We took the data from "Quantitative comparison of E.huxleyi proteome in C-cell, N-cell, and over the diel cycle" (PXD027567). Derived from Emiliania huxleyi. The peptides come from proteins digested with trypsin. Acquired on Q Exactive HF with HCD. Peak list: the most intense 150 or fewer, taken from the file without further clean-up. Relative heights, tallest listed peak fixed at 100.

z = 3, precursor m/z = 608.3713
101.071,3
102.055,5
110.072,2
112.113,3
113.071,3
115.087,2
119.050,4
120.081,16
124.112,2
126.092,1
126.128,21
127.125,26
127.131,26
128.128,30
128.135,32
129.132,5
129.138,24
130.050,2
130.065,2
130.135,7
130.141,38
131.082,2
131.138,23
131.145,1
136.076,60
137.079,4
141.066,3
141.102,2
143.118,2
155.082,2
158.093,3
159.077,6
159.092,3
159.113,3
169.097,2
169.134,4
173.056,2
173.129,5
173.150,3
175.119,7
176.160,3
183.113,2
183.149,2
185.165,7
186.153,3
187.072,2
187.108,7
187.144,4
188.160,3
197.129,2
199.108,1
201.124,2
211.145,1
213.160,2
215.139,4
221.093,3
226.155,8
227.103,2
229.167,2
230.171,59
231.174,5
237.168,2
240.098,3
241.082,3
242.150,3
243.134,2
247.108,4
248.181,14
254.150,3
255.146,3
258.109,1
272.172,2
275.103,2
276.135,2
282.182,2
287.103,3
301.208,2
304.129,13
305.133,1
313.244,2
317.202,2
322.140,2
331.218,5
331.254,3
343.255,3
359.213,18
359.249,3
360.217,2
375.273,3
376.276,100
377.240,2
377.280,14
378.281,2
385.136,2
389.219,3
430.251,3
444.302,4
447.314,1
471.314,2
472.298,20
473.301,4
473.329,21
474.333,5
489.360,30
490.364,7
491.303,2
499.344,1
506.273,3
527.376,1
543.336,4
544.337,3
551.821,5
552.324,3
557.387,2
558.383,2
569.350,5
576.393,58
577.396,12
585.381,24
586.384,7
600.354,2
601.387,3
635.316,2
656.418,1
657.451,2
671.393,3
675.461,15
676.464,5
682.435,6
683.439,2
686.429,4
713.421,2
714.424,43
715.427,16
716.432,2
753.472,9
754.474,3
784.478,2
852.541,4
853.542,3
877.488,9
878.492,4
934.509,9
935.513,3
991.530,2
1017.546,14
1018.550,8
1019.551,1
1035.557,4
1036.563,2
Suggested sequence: (tmt)-EILEYGTLVSIK(tmt)
Assignment confidence: confident
Modified residues: a TMT 6/10/11-plex tag on the N-terminus and a TMT 6/10/11-plex tag on K12
Elemental formula: C79[13C]8H145N15[15N]2O24
Calculated mass: 1822.0857 Da
Error: +3.5 ppm
Observed mass: 1822.092 Da
Fragment assignments:
376.276 → y_1
489.360 → y_2
576.393 → y_3
675.461 → y_4
359.213 → b_1
472.298 → b_2
585.381 → b_3
714.424 → b_4
877.488 → b_5
934.509 → b_6
1035.557 → b_7
359.249 → y_1-NH3
558.383 → y_3-H2O
657.451 → y_4-H2O
1017.546 → b_7-H2O
331.218 → a_1
444.302 → a_2
557.387 → a_3
686.429 → a_4
131.082 → GT-CO internal
141.066 → GT-H2O internal
159.077 → GT internal
159.113 → VS-CO internal
169.097 → VS-H2O internal
173.129 → SI-CO internal
183.113 → SI-H2O internal
185.165 → LV-CO internal
187.108 → VS internal
187.144 → TL-CO internal
197.129 → TL-H2O internal
201.124 → SI internal
213.160 → LV internal
215.139 → TL internal
221.093 → YG internal
243.134 → LE internal
304.129 → YGT-H2O internal
322.140 → YGT internal
102.055 → imm(E)
136.076 → imm(Y)
230.171 → whole tag
126.128 → tag reporter
127.125 → tag reporter
127.131 → tag reporter
128.128 → tag reporter
128.135 → tag reporter
129.132 → tag reporter
129.138 → tag reporter
130.135 → tag reporter
130.141 → tag reporter
131.138 → tag reporter
131.145 → tag reporter
137.079 → imm(Y) M+1
231.174 → whole tag M+1
305.133 → YGT-H2O internal M+1
360.217 → b_1 M+1
377.280 → y_1 M+1
378.281 → y_1 M+2
473.301 → b_2 M+1
490.364 → y_2 M+1
577.396 → y_3 M+1
586.384 → b_3 M+1
676.464 → y_4 M+1
715.427 → b_4 M+1
716.432 → b_4 M+2
878.492 → b_5 M+1
935.513 → b_6 M+1
1018.550 → b_7-H2O M+1
1019.551 → b_7-H2O M+2
1036.563 → b_7 M+1